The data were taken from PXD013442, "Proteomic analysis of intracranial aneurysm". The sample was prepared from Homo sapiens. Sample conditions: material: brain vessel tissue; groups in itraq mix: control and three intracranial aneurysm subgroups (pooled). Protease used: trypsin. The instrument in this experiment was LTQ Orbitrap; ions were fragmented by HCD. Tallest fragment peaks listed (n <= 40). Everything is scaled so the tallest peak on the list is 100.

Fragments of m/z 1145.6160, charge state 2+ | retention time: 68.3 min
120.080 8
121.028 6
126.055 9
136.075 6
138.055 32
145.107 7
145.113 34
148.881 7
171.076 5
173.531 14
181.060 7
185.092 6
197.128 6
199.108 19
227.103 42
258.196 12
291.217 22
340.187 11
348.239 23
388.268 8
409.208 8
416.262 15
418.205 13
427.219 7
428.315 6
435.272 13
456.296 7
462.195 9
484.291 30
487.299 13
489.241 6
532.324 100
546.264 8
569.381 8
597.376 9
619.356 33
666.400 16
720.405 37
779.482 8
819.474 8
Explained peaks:
532.324,y4
227.103,internal-PE
720.405,y6
619.356,y5
484.291,b3
348.239,y2
291.217,y1
199.108,internal-PE-CO
666.400,b5-H2O
435.272,y3
258.196,b1
340.187,internal-PEI
597.376,b4
569.381,a4
779.482,b6-H2O
819.474,y7
456.296,a3
427.219,internal-PEIS
185.092,internal-SP
Shortlist:
1. (+144.10)-IPEISIQDMTAQVTSPSGK(+144.10) (almost certain)
Modified residues: an iTRAQ 4-plex tag on the N-terminus and an iTRAQ 4-plex tag on K19; Explained intensity: 64%; Backbone bonds with an ion: 10 of 18; Order not shown by the fragments: P2-E3, S5-Q12